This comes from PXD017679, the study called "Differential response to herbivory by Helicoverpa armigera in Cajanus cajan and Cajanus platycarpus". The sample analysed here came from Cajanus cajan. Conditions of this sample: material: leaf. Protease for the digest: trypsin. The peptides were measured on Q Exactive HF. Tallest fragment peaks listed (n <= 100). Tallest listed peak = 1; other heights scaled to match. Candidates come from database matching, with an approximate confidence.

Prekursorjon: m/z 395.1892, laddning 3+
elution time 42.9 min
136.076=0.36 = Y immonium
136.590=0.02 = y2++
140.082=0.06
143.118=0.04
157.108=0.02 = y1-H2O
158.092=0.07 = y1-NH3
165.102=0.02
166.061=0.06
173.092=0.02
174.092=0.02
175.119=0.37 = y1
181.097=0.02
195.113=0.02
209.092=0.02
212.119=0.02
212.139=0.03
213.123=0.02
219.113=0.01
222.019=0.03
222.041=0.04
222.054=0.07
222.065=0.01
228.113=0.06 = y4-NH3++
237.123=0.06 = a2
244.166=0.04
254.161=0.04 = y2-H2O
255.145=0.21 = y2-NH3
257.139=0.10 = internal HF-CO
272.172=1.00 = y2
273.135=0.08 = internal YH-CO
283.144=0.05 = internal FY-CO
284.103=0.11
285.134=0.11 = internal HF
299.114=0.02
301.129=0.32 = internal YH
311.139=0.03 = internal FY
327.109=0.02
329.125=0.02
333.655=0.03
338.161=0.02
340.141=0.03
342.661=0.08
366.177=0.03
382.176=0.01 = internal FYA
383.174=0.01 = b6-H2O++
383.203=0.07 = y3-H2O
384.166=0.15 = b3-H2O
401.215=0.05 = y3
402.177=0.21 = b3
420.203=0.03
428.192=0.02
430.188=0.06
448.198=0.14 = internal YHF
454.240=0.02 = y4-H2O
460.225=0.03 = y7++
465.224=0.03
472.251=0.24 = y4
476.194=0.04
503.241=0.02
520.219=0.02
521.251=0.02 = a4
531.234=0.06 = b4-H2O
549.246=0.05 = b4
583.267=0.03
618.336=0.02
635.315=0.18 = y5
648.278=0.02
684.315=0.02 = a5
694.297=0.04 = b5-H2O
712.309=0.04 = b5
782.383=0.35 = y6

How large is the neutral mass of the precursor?
The value is 1182.546 Da, the product of (m/z − 1.00728) and 3.

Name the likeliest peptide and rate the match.
TYHFYAEPR
Estimated confidence: 0.99

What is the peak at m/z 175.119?
m/z 175.119 is assigned as y1, that is, the last residue (R), charge 1+.